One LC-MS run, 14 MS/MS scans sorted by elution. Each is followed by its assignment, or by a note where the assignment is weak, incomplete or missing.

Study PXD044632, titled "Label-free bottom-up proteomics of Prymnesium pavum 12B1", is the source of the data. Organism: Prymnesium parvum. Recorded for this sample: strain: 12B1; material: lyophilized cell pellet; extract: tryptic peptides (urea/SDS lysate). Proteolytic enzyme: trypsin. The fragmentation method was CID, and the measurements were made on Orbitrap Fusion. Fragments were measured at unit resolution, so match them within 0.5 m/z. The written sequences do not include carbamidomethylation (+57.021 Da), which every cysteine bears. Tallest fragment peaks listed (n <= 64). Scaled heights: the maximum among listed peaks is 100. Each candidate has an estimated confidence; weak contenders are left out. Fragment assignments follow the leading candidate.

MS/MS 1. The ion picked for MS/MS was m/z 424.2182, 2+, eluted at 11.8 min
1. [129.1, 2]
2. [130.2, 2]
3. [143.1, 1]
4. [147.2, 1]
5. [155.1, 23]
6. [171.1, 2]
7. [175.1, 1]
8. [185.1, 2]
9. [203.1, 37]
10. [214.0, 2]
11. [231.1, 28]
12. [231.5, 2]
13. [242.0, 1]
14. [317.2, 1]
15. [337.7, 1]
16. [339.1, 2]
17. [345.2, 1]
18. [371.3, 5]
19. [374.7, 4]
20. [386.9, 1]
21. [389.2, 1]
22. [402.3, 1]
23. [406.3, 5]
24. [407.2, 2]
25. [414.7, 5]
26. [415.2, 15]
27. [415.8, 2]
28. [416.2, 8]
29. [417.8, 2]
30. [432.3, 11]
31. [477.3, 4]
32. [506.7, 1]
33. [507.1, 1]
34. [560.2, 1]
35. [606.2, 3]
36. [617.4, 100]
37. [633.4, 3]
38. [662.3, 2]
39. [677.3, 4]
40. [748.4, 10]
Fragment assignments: 432.3 = y4, 617.4 = y6, 748.4 = y7, 374.7 = y7^2, 231.1 = b2, 203.1 = a2
Candidates: {"VMGQPTSK": 0.98}
Mods: none
Elemental formula: C35H62N10O12S
Backbone bonds with an ion: 3 of 7
Protein's organism: Prymnesium parvum
Neutral mass: 846.422 Da

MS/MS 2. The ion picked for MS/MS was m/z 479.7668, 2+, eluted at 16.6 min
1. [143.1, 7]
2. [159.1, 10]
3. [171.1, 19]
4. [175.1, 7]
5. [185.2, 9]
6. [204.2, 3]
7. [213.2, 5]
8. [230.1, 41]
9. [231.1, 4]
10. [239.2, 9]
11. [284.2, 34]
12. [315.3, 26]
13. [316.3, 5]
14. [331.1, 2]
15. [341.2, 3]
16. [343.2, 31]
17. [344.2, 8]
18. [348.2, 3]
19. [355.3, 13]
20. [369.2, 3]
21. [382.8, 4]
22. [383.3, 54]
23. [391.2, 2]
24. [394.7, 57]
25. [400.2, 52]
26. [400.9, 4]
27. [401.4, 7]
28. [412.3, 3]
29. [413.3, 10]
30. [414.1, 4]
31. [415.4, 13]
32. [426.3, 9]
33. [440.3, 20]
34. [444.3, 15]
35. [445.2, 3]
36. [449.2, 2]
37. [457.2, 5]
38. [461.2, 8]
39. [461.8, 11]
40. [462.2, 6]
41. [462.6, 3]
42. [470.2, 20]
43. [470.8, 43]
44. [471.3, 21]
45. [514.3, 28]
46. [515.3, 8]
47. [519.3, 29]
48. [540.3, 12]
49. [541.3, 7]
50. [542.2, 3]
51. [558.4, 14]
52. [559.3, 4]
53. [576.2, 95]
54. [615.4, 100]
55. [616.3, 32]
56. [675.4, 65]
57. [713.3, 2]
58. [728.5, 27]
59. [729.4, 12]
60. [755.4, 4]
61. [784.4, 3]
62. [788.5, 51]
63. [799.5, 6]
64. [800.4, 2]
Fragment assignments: 204.2 = y2, 348.2 = y4, 519.3 = y6, 576.2 = y7, 675.4 = y8, 788.5 = y9, 394.7 = y9^2, 171.1 = b2, 284.2 = b3, 383.3 = b4, 440.3 = b5, 755.4 = b9, 558.4 = y7-H2O, 143.1 = a2, 355.3 = a4, 412.3 = a5, 444.3 = y5-H2O or y10^2, 470.8 = precursor-H2O^2
Candidates: {"AVIVGGNGSGK": 0.99}
Mods: none
Elemental formula: C40H71N13O14
Backbone bonds with an ion: 6 of 10
Protein's organism: Prymnesium parvum
Neutral mass: 957.519 Da

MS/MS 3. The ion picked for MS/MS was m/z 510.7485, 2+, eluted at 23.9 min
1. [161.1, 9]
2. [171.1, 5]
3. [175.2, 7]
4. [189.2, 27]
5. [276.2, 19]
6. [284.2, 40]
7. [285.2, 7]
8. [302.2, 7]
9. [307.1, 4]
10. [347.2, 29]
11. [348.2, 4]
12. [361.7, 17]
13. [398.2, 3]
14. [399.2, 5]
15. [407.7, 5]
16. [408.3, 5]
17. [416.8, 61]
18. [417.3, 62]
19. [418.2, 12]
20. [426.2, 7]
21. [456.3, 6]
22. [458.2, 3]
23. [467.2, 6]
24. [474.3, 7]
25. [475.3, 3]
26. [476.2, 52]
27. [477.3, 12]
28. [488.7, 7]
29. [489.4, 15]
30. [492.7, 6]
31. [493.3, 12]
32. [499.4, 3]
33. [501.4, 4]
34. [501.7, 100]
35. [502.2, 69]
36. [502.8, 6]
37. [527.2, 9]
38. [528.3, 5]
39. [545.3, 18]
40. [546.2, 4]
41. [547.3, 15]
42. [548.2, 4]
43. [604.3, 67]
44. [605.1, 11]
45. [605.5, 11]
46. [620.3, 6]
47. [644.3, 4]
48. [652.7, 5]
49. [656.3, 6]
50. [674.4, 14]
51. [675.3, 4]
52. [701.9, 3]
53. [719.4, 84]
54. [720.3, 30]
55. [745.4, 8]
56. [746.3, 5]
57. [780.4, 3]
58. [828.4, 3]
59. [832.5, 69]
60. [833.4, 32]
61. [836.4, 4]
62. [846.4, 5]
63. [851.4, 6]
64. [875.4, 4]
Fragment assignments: 175.2 = y1, 276.2 = y2, 347.2 = y3, 476.2 = y4, 547.3 = y5, 604.3 = y6, 719.4 = y7, 832.5 = y8, 416.8 = y8^2, 467.2 = y9^2, 189.2 = b2, 302.2 = b3, 417.3 = b4, 474.3 = b5, 545.3 = b6, 674.4 = b7, 745.4 = b8, 846.4 = b9, 171.1 = b2-H2O, 284.2 = b3-H2O, 399.2 = b4-H2O, 456.3 = b5-H2O, 527.2 = b6-H2O, 656.3 = b7-H2O, 828.4 = b9-H2O, 161.1 = a2, 501.7 = precursor-H2O^2, 418.2 = b4 iso1, 477.3 = y4 iso1, 546.2 = b6 iso1, 548.2 = y5 iso1, 605.1 = y6 iso1, 675.3 = b7 iso1, 720.3 = y7 iso1, 746.3 = b8 iso1, 833.4 = y8 iso1
Candidates: {"STLDGAEATR": 0.99}
Mods: none
Elemental formula: C40H69N13O18
Backbone bonds with an ion: 9 of 9
Protein's organism: Prymnesium parvum
Neutral mass: 1019.482 Da

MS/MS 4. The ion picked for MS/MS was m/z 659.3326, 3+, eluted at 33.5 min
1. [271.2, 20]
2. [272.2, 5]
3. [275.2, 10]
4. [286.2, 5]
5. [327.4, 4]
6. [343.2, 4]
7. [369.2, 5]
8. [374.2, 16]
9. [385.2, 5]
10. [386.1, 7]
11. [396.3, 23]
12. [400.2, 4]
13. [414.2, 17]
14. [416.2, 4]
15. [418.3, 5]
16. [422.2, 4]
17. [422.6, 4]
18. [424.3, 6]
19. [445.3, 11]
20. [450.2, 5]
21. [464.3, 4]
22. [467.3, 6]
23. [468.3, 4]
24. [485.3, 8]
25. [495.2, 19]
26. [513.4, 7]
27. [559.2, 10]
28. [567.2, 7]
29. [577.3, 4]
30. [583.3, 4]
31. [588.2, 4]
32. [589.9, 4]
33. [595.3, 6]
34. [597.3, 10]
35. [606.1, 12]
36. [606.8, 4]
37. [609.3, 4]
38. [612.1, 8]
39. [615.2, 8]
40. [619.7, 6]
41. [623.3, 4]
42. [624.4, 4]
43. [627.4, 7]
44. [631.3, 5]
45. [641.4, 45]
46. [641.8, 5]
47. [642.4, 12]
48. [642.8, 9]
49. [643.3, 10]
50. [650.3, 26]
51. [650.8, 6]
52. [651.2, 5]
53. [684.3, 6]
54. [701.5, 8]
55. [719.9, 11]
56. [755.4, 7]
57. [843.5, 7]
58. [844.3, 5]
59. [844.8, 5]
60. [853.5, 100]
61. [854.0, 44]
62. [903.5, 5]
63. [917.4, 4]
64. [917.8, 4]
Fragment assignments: 418.3 = y4, 843.5 = y8, 414.2 = y12^3, 719.9 = y15^2, 853.5 = y18^2, 271.2 = b3, 467.3 = b5, 609.3 = b7, 612.1 = y19^3 or y12-NH3^2
Candidates: {"AAQPVAAGAHASTPQEAAATR": 0.90}
Mods: none
Elemental formula: C82H134N28O29
Backbone bonds with an ion: 7 of 20
Protein's organism: Prymnesium parvum
Neutral mass: 1974.976 Da

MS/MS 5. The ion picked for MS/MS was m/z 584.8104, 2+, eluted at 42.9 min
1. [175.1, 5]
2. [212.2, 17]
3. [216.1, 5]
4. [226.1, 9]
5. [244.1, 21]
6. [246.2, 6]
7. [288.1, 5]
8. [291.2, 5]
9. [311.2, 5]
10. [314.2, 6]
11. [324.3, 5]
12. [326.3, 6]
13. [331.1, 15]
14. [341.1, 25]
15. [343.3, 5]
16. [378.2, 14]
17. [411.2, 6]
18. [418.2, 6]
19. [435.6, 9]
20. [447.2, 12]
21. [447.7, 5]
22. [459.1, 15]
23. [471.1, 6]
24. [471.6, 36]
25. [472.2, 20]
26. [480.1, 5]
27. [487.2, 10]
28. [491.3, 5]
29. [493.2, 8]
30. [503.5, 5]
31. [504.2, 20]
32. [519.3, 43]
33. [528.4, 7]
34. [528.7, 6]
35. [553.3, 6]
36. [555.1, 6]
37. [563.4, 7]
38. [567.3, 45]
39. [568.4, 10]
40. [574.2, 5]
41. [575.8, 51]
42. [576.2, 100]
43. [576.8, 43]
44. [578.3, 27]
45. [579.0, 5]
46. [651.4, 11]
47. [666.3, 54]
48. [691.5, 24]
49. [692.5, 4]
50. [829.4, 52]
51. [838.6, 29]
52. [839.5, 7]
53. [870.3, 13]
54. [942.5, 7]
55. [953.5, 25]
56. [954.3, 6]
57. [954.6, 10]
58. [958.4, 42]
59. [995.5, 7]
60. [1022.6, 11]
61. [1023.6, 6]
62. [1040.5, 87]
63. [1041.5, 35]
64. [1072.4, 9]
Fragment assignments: 291.2 = y3, 378.2 = y4, 491.3 = y5, 246.2 = y5^2, 578.3 = y6, 691.5 = y7, 838.6 = y8, 953.5 = y9, 1040.5 = y10, 331.1 = b3, 1022.6 = b10, 314.2 = b3-NH3, 574.2 = b5-NH3, 563.4 = a5, 576.2 = precursor-H2O^2, 692.5 = y7 iso1, 839.5 = y8 iso1, 1041.5 = y10 iso1
Candidates: {"KSDFISISGSK": 0.99}
Mods: none
Elemental formula: C51H85N13O18
Backbone bonds with an ion: 9 of 10
Protein's organism: Prymnesium parvum
Neutral mass: 1167.606 Da

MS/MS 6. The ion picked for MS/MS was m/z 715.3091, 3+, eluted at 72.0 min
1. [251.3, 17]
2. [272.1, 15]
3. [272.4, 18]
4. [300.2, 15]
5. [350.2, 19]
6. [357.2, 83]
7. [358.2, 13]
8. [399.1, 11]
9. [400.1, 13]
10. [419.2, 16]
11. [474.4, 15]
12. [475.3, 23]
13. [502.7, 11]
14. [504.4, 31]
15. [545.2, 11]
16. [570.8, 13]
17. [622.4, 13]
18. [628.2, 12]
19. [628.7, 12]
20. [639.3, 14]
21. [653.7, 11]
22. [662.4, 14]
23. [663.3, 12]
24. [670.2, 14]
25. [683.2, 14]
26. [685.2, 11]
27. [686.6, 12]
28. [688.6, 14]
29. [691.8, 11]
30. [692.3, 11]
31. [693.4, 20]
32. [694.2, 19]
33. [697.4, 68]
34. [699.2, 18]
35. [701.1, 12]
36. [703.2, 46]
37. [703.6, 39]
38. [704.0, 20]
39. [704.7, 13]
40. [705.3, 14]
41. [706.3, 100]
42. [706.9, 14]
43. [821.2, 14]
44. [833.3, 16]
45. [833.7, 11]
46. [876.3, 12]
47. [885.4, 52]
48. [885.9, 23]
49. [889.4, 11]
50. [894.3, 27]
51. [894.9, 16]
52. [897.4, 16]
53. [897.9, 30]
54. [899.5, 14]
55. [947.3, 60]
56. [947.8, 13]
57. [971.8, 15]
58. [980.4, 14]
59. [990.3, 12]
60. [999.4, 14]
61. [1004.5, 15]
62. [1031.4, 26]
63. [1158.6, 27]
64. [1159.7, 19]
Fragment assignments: 357.2 = y3, 504.4 = y4, 662.4 = y6, 833.3 = y8, 980.4 = y9, 570.8 = y10^2, 628.2 = y11^2, 639.3 = b5, 889.4 = b7, 1004.5 = b8, 502.7 = b8^2, 894.3 = b15^2, 999.4 = b17^2, 885.4 = b15-H2O^2, 358.2 = y3 iso1
Candidates: {"CVHELSYDCM[Oxidation]NGGTFPLK": 0.99}
Mods: oxidation on M10
Elemental formula: C91H138N24O30S3
Backbone bonds with an ion: 9 of 17
Protein's organism: Prymnesium parvum
Neutral mass: 2142.905 Da

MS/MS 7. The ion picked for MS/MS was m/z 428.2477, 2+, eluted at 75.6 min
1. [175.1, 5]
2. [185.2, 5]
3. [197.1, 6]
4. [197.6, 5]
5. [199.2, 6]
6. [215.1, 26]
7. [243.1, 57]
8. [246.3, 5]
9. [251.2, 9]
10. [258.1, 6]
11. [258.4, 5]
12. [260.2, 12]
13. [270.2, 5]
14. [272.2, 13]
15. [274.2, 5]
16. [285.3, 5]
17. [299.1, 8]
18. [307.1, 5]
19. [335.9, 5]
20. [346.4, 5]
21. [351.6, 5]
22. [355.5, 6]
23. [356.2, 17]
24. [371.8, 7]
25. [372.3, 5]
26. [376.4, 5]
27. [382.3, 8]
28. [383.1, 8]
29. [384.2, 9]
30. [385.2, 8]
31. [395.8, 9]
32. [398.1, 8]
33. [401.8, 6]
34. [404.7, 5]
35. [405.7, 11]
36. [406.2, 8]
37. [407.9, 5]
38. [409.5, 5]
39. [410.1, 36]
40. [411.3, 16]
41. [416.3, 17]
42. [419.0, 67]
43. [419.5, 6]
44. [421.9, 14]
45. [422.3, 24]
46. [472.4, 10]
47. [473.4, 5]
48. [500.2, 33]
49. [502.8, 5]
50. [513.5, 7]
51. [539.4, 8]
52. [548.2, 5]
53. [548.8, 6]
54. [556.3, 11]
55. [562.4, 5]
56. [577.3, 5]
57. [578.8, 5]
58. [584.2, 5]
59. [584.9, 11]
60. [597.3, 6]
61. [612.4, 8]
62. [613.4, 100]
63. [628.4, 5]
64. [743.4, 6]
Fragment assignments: 175.1 = y1, 272.2 = y2, 385.2 = y3, 500.2 = y4, 613.4 = y5, 243.1 = b2, 356.2 = b3, 215.1 = a2, 556.3 = a5, 419.0 = precursor-H2O^2
Candidates: {"LELDLPR": 0.50, "IELDLPR": 0.50}
The sequence fits with Ile and with Leu.
Neutral mass: 854.481 Da

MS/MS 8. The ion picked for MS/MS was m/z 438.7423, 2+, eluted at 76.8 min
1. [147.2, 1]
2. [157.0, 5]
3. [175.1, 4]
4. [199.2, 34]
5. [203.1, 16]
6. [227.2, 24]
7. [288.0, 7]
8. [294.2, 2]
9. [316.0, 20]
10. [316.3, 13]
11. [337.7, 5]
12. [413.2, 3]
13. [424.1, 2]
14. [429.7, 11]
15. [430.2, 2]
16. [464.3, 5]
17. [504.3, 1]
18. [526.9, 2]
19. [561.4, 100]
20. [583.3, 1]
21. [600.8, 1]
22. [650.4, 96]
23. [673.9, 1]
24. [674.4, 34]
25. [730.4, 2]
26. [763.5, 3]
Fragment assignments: 147.2 = y1, 294.2 = y2, 464.3 = y4, 561.4 = y5, 674.4 = y6, 337.7 = y6^2, 203.1 = b2, 316.3 = b3, 413.2 = b4, 583.3 = b6, 730.4 = b7, 175.1 = a2, 429.7 = precursor-H2O^2
Candidates: {"SDIPGLFK": 0.99}
Mods: none
Elemental formula: C41H65N9O12
Backbone bonds with an ion: 5 of 7
Protein's organism: Prymnesium parvum
Neutral mass: 875.470 Da

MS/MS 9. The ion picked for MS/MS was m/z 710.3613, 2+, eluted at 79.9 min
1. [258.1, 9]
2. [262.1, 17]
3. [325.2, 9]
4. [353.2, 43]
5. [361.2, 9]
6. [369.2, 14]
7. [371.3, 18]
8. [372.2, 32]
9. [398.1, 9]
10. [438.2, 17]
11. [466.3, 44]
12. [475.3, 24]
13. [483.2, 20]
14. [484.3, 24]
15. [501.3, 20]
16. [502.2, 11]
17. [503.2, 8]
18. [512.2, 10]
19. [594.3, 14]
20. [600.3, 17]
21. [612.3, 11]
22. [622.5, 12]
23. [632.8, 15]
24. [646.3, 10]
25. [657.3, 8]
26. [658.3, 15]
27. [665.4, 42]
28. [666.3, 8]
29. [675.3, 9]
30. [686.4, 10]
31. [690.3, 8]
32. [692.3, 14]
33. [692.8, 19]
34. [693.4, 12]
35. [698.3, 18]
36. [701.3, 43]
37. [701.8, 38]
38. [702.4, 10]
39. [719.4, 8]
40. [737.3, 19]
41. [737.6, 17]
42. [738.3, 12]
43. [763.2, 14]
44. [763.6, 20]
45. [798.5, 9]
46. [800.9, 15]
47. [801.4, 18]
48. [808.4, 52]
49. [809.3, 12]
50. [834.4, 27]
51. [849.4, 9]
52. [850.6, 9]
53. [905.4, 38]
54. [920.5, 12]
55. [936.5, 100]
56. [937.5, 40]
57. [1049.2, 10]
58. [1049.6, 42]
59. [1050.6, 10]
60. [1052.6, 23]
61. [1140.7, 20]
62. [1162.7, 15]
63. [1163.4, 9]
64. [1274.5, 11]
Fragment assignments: 262.1 = y2, 361.2 = y3, 475.3 = y4, 622.5 = y5, 369.2 = y6^2, 808.4 = y7, 936.5 = y8, 1049.6 = y9, 1162.7 = y10, 258.1 = b2, 371.3 = b3, 484.3 = b4, 612.3 = b5, 798.5 = b7, 719.4 = y6-H2O, 353.2 = b3-H2O, 466.3 = b4-H2O, 594.3 = b5-H2O, 665.4 = b6-H2O, 1140.7 = b10-H2O, 701.3 = precursor-H2O^2, 666.3 = b6-H2O iso1, 809.3 = y7 iso1, 937.5 = y8 iso1, 1050.6 = y9 iso1
Candidates: {"EQLIQADFNVSR": 0.99}
Mods: none
Elemental formula: C61H98N18O21
Backbone bonds with an ion: 9 of 11
Protein's organism: Prymnesium parvum
Neutral mass: 1418.708 Da

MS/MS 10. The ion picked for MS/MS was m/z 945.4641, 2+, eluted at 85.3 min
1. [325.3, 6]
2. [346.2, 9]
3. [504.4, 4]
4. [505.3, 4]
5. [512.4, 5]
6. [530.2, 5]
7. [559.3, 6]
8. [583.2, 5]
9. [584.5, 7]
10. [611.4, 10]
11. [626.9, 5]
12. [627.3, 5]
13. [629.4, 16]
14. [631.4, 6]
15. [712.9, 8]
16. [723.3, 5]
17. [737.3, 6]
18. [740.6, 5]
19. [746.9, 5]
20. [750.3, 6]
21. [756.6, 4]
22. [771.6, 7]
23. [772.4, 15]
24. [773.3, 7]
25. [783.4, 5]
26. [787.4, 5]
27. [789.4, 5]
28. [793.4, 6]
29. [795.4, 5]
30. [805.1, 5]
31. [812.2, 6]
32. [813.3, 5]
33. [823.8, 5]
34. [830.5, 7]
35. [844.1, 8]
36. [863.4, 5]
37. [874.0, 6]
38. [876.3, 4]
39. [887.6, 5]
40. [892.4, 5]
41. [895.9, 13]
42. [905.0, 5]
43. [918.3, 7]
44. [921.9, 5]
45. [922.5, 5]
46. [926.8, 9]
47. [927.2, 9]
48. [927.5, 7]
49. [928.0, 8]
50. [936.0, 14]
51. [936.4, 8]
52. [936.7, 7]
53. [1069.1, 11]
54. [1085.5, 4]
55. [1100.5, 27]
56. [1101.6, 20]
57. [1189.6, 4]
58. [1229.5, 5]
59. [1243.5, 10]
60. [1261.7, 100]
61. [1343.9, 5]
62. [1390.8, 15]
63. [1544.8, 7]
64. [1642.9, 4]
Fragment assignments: 346.2 = y3, 1261.7 = y12, 631.4 = y12^2, 1390.8 = y13, 629.4 = b6, 1085.5 = b10, 1544.8 = b15, 611.4 = b6-H2O, 795.4 = a8, 936.0 = precursor-H2O^2
Candidates: {"TVVAEEPPFDSMAAVQAK": 0.90}
Mods: none
Elemental formula: C83H132N20O28S
Backbone bonds with an ion: 4 of 17
Protein's organism: Prymnesium parvum
Neutral mass: 1888.914 Da

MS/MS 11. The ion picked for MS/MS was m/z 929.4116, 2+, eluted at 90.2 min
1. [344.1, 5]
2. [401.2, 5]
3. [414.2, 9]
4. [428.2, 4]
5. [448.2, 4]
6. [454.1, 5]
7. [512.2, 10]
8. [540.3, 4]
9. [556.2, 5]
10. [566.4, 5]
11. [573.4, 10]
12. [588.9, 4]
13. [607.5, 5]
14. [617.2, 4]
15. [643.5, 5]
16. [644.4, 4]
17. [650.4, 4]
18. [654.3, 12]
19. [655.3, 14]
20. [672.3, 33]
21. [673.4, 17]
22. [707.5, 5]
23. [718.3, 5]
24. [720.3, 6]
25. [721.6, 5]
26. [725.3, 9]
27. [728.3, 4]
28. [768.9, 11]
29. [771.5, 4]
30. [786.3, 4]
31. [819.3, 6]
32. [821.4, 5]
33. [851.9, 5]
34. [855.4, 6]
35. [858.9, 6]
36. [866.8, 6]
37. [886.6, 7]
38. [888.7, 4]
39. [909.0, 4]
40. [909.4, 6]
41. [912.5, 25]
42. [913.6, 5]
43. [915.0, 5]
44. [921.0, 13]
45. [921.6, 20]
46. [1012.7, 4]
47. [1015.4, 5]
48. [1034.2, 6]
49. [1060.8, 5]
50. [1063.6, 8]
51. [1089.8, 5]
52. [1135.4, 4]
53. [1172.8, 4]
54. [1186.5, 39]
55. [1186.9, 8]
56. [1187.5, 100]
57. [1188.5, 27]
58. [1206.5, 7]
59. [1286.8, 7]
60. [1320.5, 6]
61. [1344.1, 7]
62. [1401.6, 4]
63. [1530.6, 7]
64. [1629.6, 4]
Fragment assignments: 855.4 = y7, 1186.5 = y10, 643.5 = y11^2, 573.4 = b5, 672.3 = b6, 909.4 = y8-NH3, 556.2 = b5-NH3, 654.3 = b6-H2O, 655.3 = b6-NH3, 1187.5 = b11-H2O, 673.4 = b6 iso1
Candidates: {"TQVEDVPYAMANFCGR": 0.90}
Mods: only the fixed ones
Elemental formula: C79H120N22O26S2
Backbone bonds with an ion: 3 of 15
Protein's organism: Prymnesium parvum
Neutral mass: 1856.809 Da

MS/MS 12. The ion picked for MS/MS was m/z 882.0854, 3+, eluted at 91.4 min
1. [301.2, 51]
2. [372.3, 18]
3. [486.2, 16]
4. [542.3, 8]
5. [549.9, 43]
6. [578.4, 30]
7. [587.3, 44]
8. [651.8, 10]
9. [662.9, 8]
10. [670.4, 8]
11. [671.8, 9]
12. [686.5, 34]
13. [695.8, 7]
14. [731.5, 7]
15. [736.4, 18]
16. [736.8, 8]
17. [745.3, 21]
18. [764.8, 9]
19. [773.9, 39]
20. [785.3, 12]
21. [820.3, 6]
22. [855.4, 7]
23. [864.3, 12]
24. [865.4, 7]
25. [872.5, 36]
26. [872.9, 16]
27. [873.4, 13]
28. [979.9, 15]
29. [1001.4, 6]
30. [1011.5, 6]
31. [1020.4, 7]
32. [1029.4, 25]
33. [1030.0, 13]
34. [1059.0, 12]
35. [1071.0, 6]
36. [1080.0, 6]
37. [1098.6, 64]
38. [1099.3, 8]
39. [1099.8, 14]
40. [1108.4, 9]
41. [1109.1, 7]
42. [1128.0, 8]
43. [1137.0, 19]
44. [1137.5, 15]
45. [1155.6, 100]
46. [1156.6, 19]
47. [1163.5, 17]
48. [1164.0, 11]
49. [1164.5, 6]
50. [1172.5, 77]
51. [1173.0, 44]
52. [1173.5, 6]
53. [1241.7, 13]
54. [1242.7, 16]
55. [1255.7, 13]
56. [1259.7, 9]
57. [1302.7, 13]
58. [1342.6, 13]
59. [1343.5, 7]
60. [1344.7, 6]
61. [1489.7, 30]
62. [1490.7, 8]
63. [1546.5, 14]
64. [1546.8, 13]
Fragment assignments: 301.2 = y3, 372.3 = y4, 486.2 = y5, 587.3 = y6, 686.5 = y7, 872.5 = y8, 1001.4 = y9, 1098.6 = y10, 549.9 = y10^2, 1155.6 = y11, 578.4 = y11^2, 1302.7 = y12, 651.8 = y12^2, 1108.4 = y20^2, 542.3 = b6, 670.4 = b7, 785.3 = b8, 1011.5 = b10, 1255.7 = b12, 1342.6 = b13, 671.8 = b13^2, 1489.7 = b14, 745.3 = b14^2, 1546.8 = b15, 773.9 = b15^2, 979.9 = b18^2, 1029.4 = b19^2, 1080.0 = b20^2, 1137.0 = b21^2, 1172.5 = b22^2, 855.4 = y8-NH3, 872.9 = y16-H2O^2, 662.9 = b13-H2O^2, 736.4 = b14-H2O^2, 764.8 = b15-H2O^2, 1020.4 = b19-H2O^2, 1071.0 = b20-H2O^2, 1128.0 = b21-H2O^2, 1163.5 = b22-H2O^2, 1156.6 = y11 iso1, 1343.5 = b13 iso1, 1490.7 = b14 iso1
Candidates: {"SGNGLLKDPEEDSFGPEWVTNAPGK": 0.99}
Mods: none
Elemental formula: C116H174N30O41
Backbone bonds with an ion: 16 of 24
Protein's organism: Prymnesium parvum
Neutral mass: 2643.234 Da

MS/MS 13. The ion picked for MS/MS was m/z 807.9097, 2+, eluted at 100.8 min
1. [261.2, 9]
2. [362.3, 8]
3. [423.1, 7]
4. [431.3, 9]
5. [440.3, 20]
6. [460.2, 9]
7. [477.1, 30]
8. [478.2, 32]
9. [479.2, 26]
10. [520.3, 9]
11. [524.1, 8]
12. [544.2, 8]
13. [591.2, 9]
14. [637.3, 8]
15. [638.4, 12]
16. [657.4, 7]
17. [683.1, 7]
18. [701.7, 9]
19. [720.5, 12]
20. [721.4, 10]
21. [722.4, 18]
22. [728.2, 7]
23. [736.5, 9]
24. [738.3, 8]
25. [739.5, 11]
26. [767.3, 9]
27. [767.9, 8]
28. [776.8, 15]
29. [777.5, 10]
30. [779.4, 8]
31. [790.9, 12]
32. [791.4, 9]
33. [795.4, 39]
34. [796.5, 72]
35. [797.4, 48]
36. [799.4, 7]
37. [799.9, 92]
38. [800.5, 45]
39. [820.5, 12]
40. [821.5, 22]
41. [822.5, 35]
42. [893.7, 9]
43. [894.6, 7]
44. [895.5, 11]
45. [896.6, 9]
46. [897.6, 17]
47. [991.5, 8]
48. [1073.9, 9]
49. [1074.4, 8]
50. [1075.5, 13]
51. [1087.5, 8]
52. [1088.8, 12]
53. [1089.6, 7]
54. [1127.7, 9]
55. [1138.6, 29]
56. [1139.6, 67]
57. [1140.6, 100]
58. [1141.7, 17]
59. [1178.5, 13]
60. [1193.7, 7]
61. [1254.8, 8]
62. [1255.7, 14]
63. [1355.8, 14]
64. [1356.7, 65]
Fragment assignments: 423.1 = y3, 524.1 = y4, 637.3 = y5, 738.3 = y6, 795.4 = y7, 1138.6 = y10, 261.2 = b2, 362.3 = b3, 477.1 = b4, 820.5 = b7, 720.5 = y6-H2O, 777.5 = y7-H2O, 1074.4 = b10-NH3
Candidates: {"IM[Oxidation]TDPFVGTLTFTR": 0.90}
Mods: oxidation on M2
Elemental formula: C73H115N17O22S
Backbone bonds with an ion: 8 of 13
Protein's organism: Prymnesium parvum
Neutral mass: 1613.805 Da

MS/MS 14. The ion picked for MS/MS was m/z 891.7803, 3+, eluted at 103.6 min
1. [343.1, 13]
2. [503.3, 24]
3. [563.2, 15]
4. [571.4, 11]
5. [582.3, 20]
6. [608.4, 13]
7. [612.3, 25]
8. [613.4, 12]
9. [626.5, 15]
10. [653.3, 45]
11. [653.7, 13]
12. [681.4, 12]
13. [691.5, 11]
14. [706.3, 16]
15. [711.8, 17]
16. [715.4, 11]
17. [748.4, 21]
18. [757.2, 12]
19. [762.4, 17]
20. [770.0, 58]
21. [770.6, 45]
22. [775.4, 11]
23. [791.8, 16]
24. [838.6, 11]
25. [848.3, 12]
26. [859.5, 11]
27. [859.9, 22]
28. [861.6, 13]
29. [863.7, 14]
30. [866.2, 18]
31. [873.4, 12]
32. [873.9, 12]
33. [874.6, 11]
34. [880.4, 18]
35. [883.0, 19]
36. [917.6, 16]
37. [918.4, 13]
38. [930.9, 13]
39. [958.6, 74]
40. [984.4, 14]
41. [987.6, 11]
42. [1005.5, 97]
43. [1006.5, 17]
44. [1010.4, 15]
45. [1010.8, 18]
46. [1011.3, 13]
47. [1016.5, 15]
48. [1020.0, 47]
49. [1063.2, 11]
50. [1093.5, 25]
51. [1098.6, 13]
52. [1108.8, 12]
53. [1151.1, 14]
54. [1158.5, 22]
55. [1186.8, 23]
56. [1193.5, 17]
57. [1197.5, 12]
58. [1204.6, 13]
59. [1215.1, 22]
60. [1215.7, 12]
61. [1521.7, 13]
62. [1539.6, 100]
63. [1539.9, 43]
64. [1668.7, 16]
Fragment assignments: 1005.5 = y11, 503.3 = y11^2, 1204.6 = y13, 582.3 = b7, 653.3 = b8, 770.6 = b16^2, 1668.7 = b17, 1006.5 = y11 iso1
Candidates: {"ALGGLVAAPFLDESQAQPGVDSSGTSAK": 0.60, "something unlisted": 0.40}
Neutral mass: 2672.319 Da